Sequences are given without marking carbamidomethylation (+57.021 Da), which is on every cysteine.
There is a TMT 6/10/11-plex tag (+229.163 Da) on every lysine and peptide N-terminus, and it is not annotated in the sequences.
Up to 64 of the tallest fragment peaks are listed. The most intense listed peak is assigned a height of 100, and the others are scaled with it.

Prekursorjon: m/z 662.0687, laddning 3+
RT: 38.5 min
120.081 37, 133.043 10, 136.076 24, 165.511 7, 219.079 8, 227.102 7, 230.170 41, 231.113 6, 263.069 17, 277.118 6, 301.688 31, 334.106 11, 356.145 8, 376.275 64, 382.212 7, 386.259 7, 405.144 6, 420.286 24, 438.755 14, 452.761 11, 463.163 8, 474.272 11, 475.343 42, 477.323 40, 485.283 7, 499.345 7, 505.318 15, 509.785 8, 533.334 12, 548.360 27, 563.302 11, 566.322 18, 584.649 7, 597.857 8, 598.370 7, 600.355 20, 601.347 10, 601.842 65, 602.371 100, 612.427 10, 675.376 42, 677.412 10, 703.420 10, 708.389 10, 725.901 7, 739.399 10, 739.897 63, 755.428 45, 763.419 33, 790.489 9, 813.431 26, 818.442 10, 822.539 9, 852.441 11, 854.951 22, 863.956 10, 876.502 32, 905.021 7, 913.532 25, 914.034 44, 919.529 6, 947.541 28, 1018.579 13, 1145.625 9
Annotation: y1 at 376.275, y2 at 475.343, y5 at 790.489, y6 at 919.529, y8 at 1145.625, b2 at 386.259, b3 at 499.345, b4 at 612.427, b6++ at 420.286, b8++ at 533.334, b9++ at 597.857, b12++ at 755.428, b6-NH3 at 822.539, internal-PEE at 356.145, whole tag at 230.170
Possible peptides:
  GVLLARPEELSDVK, 99%
Modifications: only the fixed ones; Molecular formula: C83[13C]8H156N20[15N]2O26; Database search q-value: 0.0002; Protein: DNA repair protein RadC (radC, A0A6P1ZHC8); Organism: Oceanidesulfovibrio marinus; Neutral mass: 1983.184 Da; Order taken from the database: G1-V2, A5-R6, P7-E8, L10-D12
Probable co-eluting peptide: IQEYLAAM[Oxidation]DTPEK [z=3] - y2 at 505.318, b3 at 600.355, y3 at 602.371, y4 at 703.420, b4 at 763.419, y5 at 818.442, b5 at 876.502, b6 at 947.541, b7 at 1018.579

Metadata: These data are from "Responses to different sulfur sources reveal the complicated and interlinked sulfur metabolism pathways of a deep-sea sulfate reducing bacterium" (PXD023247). The sample under study is from Oceanidesulfovibrio marinus. Experimental condition: run type: fraction series; strain: CS1; material: cells. Enzyme: trypsin. For these measurements the instrument was Q Exactive Plus and fragmentation was done by HCD.